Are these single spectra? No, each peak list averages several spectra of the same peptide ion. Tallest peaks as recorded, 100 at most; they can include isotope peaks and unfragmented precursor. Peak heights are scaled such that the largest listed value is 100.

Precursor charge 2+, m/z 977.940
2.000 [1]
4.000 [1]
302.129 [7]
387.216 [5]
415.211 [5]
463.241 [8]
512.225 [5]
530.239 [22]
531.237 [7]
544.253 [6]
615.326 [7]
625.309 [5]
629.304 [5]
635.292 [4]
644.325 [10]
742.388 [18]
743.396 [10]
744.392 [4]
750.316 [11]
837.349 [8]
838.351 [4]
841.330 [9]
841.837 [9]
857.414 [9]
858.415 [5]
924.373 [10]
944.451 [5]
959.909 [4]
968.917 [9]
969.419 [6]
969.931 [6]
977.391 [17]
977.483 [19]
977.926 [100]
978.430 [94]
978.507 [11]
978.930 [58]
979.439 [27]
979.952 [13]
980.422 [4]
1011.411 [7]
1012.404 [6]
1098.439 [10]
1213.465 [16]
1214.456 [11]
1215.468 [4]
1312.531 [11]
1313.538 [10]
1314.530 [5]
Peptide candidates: {"VSDLDIVDSSSSN(+0.98)GDTGASK": 0.99}
Molecular formula: C77H127N21O38
Theoretical neutral mass: 1953.8651 Da
Share of listed intensity explained: 82%
Cleavages seen: 12 of 19
Residues the ladder does not order: V1-D3, G14-D15, T16-K20
Explained peaks: y5 463.241, y7 635.292, y8 750.316, y9 837.349, y10 924.373, y11 1011.411, y12 1098.439, y13 1213.465, y14 1312.531, b3 302.129, b4 415.211, b5 530.239, b7 742.388, b8 857.414, b9 944.451, b5-18 512.225, b6-18 625.309, a4 387.216, p-18^2 968.917, p^2 977.926, b5+i 531.237, b7+i 743.396, b7+2i 744.392, y9+i 838.351, b8+i 858.415, p-18^2+i 969.419, p-18^2+2i 969.931, p^2+i 978.430, p^2+2i 978.930, p^2+3i 979.439, y11+i 1012.404, y13+i 1214.456, y13+2i 1215.468, y14+i 1313.538, y14+2i 1314.530

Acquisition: Biological source: Zea mays. Fragmentation technique: CID.